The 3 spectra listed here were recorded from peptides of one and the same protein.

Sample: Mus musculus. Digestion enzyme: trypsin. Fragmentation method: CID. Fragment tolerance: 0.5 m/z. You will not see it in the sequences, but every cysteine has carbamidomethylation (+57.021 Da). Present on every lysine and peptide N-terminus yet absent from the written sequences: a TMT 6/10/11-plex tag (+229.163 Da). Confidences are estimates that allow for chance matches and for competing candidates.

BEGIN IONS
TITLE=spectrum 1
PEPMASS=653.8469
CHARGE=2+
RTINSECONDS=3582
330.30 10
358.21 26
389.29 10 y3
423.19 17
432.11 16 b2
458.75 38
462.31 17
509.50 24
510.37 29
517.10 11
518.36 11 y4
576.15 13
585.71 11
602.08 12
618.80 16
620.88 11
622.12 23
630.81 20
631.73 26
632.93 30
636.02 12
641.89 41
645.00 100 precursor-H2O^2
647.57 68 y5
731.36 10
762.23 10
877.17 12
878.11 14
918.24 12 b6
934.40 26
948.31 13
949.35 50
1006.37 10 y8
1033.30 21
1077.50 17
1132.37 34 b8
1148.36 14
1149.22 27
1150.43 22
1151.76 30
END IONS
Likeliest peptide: AMVEEEITR
Confidence in the match: almost certain
Next best: none close

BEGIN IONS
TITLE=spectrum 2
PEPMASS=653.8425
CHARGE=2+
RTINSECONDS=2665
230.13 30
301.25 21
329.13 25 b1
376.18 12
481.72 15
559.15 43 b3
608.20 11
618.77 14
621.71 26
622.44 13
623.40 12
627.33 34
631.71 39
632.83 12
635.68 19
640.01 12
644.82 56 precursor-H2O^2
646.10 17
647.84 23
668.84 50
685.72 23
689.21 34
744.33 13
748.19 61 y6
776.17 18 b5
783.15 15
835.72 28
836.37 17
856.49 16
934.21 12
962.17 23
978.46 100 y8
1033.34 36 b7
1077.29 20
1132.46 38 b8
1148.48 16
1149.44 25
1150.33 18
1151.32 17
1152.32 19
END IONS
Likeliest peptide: VTECGWAVR
Confidence in the match: almost certain
Next best: none close

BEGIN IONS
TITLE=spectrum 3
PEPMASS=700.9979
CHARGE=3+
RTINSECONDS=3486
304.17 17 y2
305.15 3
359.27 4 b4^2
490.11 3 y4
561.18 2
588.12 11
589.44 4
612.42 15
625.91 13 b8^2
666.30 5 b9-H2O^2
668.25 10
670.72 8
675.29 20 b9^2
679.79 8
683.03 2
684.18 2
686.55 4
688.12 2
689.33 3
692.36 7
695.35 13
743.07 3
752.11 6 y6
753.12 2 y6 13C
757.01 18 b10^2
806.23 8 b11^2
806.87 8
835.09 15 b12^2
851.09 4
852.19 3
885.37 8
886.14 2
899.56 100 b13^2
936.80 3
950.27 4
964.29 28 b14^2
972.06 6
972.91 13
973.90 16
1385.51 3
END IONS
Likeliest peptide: NGCRPFCEVYVGEER
Confidence in the match: almost certain
Next best: none close

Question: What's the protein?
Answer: Cyclin-G-associated kinase (Gak, Q99KY4).

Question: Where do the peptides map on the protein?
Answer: AMVEEEITR (212-220), VTECGWAVR (467-475), NGCRPFCEVYVGEER (591-605).

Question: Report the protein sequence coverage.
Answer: Coverage by residue: 33 of 1305 (3%).